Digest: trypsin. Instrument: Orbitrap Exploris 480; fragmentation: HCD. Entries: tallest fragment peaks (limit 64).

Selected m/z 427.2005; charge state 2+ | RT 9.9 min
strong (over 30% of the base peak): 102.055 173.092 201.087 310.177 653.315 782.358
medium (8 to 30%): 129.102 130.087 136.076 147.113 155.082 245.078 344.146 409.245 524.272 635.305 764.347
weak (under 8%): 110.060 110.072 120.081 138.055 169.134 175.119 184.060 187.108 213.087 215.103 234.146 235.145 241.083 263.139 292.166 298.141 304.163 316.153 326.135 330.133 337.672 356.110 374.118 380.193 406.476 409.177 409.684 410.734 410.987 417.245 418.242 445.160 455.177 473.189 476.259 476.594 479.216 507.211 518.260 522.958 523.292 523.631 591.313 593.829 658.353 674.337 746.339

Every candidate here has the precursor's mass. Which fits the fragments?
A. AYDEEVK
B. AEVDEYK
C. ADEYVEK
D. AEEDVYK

D = AEEDVYK. Counting the matched b and y ions gives 2 for A, 5 for B, 2 for C and 9 for D.

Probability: 0.99
Peak labels: 102.055 [imm E] | 129.102 [y1-H2O] | 130.087 [y1-NH3] | 136.076 [imm Y] | 147.113 [y1] | 173.092 [a2] | 187.108 [int(DV-CO)] | 201.087 [b2] | 215.103 [int(DV)] | 235.145 [int(VY-CO)] | 245.078 [int(ED)] | 263.139 [int(VY)] | 292.166 [y2-H2O] | 310.177 [y2] | 326.135 [int(EDV-H2O)] | 330.133 [b3] | 344.146 [int(EDV)] | 356.110 [int(EED-H2O)] | 374.118 [int(EED)] | 409.245 [y3] | 445.160 [b4] | 473.189 [int(EEDV)] | 507.211 [int(EDVY)] | 524.272 [y4] | 635.305 [y5-H2O] | 653.315 [y5] | 764.347 [y6-H2O] | 782.358 [y6]